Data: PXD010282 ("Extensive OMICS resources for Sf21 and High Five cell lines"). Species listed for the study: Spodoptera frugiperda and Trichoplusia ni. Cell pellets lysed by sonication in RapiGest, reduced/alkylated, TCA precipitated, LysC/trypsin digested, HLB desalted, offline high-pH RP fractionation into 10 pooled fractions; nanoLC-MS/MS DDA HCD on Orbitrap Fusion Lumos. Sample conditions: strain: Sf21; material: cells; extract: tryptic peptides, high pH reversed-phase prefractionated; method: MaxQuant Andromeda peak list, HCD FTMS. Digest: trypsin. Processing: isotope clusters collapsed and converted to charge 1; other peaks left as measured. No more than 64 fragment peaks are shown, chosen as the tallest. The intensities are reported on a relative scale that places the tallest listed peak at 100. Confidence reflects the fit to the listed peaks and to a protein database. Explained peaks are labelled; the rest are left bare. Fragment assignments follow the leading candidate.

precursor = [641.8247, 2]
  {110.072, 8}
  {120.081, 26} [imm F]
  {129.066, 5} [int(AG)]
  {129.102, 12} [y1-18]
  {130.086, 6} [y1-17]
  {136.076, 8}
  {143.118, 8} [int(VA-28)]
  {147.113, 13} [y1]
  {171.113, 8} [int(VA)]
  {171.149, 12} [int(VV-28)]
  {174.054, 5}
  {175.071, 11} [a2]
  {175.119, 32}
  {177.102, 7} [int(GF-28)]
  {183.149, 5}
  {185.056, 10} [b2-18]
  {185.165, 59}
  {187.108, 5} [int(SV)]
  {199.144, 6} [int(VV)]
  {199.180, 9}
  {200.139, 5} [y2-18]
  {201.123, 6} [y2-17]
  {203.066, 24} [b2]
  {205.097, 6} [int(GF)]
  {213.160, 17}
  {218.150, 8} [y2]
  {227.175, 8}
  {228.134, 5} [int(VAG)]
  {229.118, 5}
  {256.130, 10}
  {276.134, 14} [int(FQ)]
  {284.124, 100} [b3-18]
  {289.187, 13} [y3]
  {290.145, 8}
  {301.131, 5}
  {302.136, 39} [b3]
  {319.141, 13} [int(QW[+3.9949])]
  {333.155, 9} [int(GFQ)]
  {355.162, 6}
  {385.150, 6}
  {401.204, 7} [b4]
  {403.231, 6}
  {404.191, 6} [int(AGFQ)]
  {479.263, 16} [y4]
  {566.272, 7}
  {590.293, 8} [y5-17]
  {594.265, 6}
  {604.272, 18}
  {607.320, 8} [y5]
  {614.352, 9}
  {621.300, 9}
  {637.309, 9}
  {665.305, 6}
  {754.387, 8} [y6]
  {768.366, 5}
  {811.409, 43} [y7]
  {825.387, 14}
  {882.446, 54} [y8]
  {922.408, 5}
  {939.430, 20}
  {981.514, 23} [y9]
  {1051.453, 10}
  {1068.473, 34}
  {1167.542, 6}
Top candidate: DSVVAGFQW[+3.9949]AAK
Match confidence: 0.90
Mods: oxidation to kynurenine on W9 | Calculated monoisotopic mass: 1281.6354 Da | Neutral mass: 1281.635 Da